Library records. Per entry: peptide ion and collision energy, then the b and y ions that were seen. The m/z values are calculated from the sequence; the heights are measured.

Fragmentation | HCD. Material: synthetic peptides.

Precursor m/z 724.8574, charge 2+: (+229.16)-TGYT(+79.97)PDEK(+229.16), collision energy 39
717.398 100 (y4+); 505.318 79 (y2+); 376.276 45 (y1+); 388.239 26 (b2+); 551.303 26 (b3+); 331.218 24 (b1+); 620.345 7 (y3+); 359.203 2 (y4++); 944.396 2 (b6+)

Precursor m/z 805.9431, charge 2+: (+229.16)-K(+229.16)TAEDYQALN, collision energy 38
502.295 100 (b5++); 647.856 57 (b7++); 583.827 24 (b6++); 683.374 16 (b8++); 133.061 14 (y1+); 1003.582 10 (b5+); 246.145 6 (y2+); 587.428 5 (b1+); 1166.646 4 (b6+); 888.555 2 (b4+);
1294.704 2 (b7+); 688.476 1 (b2+); 759.513 1 (b3+)

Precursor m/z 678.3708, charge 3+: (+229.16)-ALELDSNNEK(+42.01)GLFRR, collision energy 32
631.834 100 (y10++); 771.445 59 (b5+); 409.753 31 (y6++); 543.334 28 (b3+); 175.119 23 (y1+); 929.997 14 (b14++); 301.207 12 (b1+); 656.418 11 (b4+); 866.952 10 (y14++); 414.291 8 (b2+);
858.477 8 (b6+); 1215.605 8 (b9+); 745.889 7 (y12++); 972.520 7 (b7+); 818.500 6 (y6+)

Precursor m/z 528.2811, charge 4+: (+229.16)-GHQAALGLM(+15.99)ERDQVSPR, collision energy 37
424.251 100 (b2+); 276.658 98 (b3++); 312.177 49 (b4++); 287.192 27 (b1+); 586.331 27 (y5+); 212.629 23 (b2++); 175.119 16 (y1+); 347.695 12 (b5++); 701.358 12 (y6+); 272.172 11 (y2+);
359.204 11 (y3+); 552.309 11 (b3+); 623.346 9 (b4+); 429.233 8 (y7++); 652.325 7 (y11++); 458.272 6 (y4+); 493.754 6 (y8++); 694.383 5 (b5+); 968.499 4 (b16++); 432.748 2 (b7++);
567.272 2 (y9++); 708.867 2 (y12++); 744.385 2 (y13++); 1124.608 2 (b9+); 705.380 1 (b11++); 779.904 1 (y14++); 986.501 1 (y8+)

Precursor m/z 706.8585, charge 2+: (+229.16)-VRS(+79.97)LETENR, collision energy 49
175.119 100 (y1+); 289.162 86 (y2+); 329.239 46 (b1+); 519.252 25 (y4+); 485.340 18 (b2+); 761.379 11 (y6+); 418.204 8 (y3+); 648.295 6 (y5+); 1124.555 5 (b7+)